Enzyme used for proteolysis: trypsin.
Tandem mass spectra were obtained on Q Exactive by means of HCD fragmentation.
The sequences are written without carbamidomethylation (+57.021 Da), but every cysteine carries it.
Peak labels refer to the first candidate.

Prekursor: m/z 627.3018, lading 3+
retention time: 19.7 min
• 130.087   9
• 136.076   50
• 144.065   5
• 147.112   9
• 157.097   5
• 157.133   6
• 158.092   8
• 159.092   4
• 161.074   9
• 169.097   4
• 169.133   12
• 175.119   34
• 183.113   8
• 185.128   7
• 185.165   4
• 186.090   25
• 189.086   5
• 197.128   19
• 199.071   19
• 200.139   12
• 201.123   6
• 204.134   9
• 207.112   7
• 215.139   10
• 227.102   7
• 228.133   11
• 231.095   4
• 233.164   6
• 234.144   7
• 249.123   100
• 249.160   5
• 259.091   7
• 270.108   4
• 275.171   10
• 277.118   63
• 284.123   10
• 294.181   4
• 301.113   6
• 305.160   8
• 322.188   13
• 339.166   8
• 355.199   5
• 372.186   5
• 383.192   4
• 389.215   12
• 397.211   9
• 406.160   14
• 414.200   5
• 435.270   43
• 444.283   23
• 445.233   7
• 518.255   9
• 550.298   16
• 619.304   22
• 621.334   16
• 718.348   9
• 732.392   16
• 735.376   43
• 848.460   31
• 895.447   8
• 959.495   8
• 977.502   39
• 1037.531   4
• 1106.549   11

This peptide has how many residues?
The peptide has 19 residues.

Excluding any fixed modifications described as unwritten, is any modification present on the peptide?
Modifications to report: none.

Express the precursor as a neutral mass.
The neutral mass is 1878.884 Da, from (m/z − 1.00728) × 3.

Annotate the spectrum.
- y1+ +K, 147.11
- y2+ +G, 204.13
- y3+ +A, 275.17
- y4+ +N, 389.22
- y5+ +E, 518.26
- y6+ +T, 619.30
- y7+ +L, 732.39
- y8+ +Y, 895.45
- y10+ +AA, 1037.53
- y1-NH3+, 130.09
- y4-NH3+, 372.19
- a2+, 161.07
- immonium Y, 136.08

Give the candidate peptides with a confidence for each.
- GMNASPEGVAAYLTENAGK [confident]

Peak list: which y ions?
y1, y2, y3, y4, y5, y6, y7, y8 and y10.

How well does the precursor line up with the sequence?
theoretical_mz=627.3000; error=+2.9 ppm.

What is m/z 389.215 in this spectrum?
The signal at m/z 389.215 is annotated y4+: the last 4 residues (NAGK), charge 1+.